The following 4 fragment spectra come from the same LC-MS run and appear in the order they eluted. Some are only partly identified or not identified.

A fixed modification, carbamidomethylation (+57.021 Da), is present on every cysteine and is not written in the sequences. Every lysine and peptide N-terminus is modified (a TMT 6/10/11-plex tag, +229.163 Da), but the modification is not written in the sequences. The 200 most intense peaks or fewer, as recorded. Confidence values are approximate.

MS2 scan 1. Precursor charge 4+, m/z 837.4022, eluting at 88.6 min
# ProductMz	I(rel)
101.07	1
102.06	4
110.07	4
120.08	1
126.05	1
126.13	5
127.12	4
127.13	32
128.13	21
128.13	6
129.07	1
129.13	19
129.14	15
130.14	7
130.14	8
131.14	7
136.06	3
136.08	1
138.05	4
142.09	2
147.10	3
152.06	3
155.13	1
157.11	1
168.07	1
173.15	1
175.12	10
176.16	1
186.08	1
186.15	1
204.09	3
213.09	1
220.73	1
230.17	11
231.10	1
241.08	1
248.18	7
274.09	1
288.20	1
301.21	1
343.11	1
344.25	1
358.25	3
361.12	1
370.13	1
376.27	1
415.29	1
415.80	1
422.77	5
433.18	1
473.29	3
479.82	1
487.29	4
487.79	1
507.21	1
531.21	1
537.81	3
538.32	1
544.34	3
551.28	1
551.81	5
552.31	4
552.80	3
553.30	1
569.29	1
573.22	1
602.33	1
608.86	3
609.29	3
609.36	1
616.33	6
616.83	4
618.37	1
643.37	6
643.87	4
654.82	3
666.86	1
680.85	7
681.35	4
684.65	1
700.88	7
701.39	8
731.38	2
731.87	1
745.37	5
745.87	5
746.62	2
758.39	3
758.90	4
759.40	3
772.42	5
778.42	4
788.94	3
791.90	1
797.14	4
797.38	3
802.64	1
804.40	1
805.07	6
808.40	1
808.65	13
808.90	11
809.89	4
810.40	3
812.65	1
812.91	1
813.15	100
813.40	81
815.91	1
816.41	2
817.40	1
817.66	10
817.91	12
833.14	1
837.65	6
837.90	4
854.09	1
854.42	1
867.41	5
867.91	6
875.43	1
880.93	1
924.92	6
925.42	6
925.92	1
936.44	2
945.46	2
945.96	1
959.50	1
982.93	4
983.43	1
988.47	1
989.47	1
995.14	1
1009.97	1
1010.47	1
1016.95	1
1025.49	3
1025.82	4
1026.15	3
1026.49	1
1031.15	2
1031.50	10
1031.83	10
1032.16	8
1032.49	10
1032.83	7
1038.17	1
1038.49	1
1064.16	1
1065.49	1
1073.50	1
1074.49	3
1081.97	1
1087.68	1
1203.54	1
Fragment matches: 102.06 (imm E); 126.13 (tag reporter); 127.12 (tag reporter); 127.13 (tag reporter); 128.13 (tag reporter); 128.13 (tag reporter); 129.13 (tag reporter); 129.14 (tag reporter); 130.14 (tag reporter); 130.14 (tag reporter); 131.14 (tag reporter); 157.11 (y1-H2O); 175.12 (y1); 230.17 (cleaved tag); 288.20 (y2); 358.25 (b3 2+); 415.29 (y5 2+); 415.80 (y5 2+ isotope); 422.77 (b4 2+); 479.82 (y6 2+); 487.29 (b5 2+); 487.79 (b5 2+ isotope); 544.34 (y7 2+); 551.81 (b6 2+); 552.31 (b6 2+ isotope); 608.86 (y8 2+); 609.36 (y8 2+ isotope); 616.33 (b7 2+); 616.83 (b7 2+ isotope); 643.37 (y9-H3PO4 2+); 643.87 (y9-H3PO4 2+ isotope); 680.85 (b8 2+); 681.35 (b8 2+ isotope); 700.88 (y10-H3PO4 2+); 701.39 (y10-H3PO4 2+ isotope); 745.37 (b9 2+); 745.87 (b9 2+ isotope); 758.39 (y11-H3PO4 2+); 758.90 (y11-H3PO4 2+ isotope); 759.40 (y11-H3PO4 2+ 2nd isotope); 812.91 (precursor-H3PO4 4+); 815.91 (y12-H3PO4 2+); 816.41 (y12-H3PO4 2+ isotope); 833.14 (precursor-NH3 4+); 867.41 (b11 2+); 867.91 (b11 2+ isotope); 924.92 (b12 2+); 925.42 (b12 2+ isotope); 925.92 (b12 2+ 2nd isotope); 1016.95 (b14-H3PO4 2+); 1087.68 (y7)
Proposed sequence: KGAEEEEEEEDDDS[Phospho]EEEIKAIR - confident
Chemical formula: C127[13C]12H224N30[15N]3O59P
Source protein: Dematin (Dmtn, Q9WV69)

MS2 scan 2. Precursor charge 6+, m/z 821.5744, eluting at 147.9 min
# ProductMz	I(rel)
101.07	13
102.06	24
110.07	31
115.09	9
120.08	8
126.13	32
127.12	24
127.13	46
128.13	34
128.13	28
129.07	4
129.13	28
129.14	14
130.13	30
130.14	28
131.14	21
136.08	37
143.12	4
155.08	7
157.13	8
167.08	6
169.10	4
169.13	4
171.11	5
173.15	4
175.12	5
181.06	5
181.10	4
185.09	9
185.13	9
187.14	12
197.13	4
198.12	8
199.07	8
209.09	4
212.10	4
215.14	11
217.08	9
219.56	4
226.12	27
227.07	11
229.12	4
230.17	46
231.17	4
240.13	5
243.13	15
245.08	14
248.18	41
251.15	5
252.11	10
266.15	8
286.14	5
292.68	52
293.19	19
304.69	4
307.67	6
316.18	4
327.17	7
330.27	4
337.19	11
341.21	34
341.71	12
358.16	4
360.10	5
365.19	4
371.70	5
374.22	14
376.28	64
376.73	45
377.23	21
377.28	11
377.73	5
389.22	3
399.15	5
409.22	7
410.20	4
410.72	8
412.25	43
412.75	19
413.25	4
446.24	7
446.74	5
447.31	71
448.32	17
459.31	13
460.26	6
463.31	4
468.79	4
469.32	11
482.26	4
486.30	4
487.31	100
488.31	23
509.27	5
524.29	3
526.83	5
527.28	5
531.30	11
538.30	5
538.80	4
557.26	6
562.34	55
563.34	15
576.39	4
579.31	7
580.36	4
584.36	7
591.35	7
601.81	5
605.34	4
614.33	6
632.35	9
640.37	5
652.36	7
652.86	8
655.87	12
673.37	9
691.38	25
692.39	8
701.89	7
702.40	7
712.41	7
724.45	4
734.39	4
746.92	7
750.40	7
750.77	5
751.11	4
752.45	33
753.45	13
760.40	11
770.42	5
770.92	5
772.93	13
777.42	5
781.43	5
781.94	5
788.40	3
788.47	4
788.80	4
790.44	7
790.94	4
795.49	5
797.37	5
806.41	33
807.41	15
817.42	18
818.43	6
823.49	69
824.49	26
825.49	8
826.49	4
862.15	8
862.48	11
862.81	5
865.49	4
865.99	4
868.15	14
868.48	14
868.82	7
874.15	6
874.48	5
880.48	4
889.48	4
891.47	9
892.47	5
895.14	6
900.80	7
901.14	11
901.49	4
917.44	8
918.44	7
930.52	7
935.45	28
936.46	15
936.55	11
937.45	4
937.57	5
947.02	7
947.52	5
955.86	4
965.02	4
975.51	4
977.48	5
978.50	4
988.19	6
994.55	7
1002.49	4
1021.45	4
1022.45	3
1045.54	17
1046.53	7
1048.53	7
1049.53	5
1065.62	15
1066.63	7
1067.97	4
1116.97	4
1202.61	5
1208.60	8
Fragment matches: no assignments
Proposed sequence: unidentified

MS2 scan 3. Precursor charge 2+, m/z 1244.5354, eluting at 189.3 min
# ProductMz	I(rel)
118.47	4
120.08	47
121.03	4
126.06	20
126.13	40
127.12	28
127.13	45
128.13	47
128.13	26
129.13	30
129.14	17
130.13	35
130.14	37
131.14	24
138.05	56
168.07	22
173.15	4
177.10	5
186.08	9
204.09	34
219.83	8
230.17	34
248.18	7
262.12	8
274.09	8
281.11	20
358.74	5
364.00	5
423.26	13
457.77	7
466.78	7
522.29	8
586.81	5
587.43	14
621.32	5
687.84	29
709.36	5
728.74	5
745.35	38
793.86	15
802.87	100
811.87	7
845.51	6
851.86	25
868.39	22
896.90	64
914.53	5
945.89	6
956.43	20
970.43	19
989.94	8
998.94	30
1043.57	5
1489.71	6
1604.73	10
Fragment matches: 120.08 (imm F); 126.13 (tag reporter); 127.12 (tag reporter); 127.13 (tag reporter); 128.13 (tag reporter); 128.13 (tag reporter); 129.13 (tag reporter); 129.14 (tag reporter); 130.13 (tag reporter); 130.14 (tag reporter); 131.14 (tag reporter); 230.17 (cleaved tag); 262.12 (int(GFG)); 281.11 (y2); 587.43 (b1); 687.84 (b8-H3PO4 2+); 745.35 (b9-H3PO4 2+); 802.87 (b10-H3PO4 2+); 845.51 (b3); 851.86 (b10 2+); 868.39 (b11-H3PO4 2+); 896.90 (b12-H3PO4 2+); 914.53 (b4-H3PO4); 945.89 (b12 2+); 970.43 (b13-H3PO4 2+); 998.94 (b14-H3PO4 2+); 1043.57 (b5-H3PO4); 1489.71 (b9-H3PO4); 1604.73 (b10-H3PO4)
Proposed sequence: KEES[Phospho]EESDDDMGFGLFD - confident
Chemical formula: C97[13C]8H157N20[15N]2O43PS

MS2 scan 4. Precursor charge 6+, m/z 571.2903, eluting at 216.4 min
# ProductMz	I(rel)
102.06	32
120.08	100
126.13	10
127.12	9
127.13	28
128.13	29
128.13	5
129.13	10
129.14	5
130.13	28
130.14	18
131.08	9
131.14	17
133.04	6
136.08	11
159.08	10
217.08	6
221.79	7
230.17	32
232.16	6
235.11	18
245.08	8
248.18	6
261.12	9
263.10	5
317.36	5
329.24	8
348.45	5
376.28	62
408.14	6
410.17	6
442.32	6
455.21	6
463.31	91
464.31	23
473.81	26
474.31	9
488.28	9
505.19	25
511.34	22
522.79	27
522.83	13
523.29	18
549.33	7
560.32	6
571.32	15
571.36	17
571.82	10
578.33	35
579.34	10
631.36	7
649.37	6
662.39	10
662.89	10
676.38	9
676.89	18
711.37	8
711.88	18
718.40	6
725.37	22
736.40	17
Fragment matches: 102.06 (imm E); 120.08 (imm F); 126.13 (tag reporter); 127.12 (tag reporter); 127.13 (tag reporter); 128.13 (tag reporter); 128.13 (tag reporter); 129.13 (tag reporter); 129.14 (tag reporter); 130.13 (tag reporter); 130.14 (tag reporter); 131.08 (int(SA-CO)); 131.14 (tag reporter); 136.08 (imm Y); 159.08 (int(SA)); 217.08 (int(SE)); 230.17 (cleaved tag); 232.16 (y2 2+); 235.11 (int(DF-CO)); 245.08 (int(ED)); 261.12 (int(PY)); 263.10 (int(DF)); 329.24 (b1); 376.28 (y1); 408.14 (int(YED)); 442.32 (b2); 463.31 (y2); 464.31 (y2 isotope); 488.28 (b6 2+); 505.19 (int(PYED)); 511.34 (b3-H3PO4); 522.79 (b7-H3PO4 2+); 523.29 (b7-H3PO4 2+ isotope); 560.32 (y3-H2O); 578.33 (y3); 579.34 (y3 isotope); 631.36 (y4-H2O); 649.37 (y4); 676.38 (b10-H3PO4 2+); 718.40 (y5-H2O); 725.37 (b10 2+); 736.40 (y5)
Proposed sequence: VLS[Phospho]PLRS[Phospho]PPLLGSESPYEDFLSADSK - fairly confident
Chemical formula: C142[13C]8H240N32[15N]2O52P2
Source protein: Microtubule-associated protein 1B (Map1b, P14873)

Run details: The origin of the sample is Mus musculus. Sample conditions: method: TMT labelled, phosphopeptide enrichment, LC-MS/MS. The proteins were cleaved with trypsin. Fragmentation method: HCD.